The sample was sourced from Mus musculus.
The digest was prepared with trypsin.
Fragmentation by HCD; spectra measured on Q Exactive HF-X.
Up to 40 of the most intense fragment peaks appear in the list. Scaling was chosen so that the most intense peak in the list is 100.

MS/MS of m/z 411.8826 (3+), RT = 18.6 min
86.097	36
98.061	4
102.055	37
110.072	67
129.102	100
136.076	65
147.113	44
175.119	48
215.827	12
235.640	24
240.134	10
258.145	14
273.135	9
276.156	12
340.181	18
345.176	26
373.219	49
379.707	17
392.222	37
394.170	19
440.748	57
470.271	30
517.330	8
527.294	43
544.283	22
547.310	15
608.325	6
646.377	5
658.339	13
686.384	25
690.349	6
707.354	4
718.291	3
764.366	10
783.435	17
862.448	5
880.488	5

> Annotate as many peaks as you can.
175.119 y1; 373.219 y3; 470.271 y4; 235.640 y4^2; 527.294 y5; 690.349 y6; 544.283 b5; 707.354 b6; 764.366 b7; 345.176 b6-18^2; 136.076 imm. Y

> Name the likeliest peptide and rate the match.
{"SGRDKYGPPTR": 0.99}

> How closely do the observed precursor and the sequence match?
Calc. m/z 411.8827, error -0.2 ppm.

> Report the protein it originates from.
Serine/arginine-rich splicing factor 4 (Srsf4, Q8VE97), residues 91 to 101.

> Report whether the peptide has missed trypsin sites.
Yes: after R3 and K5 (2 in all).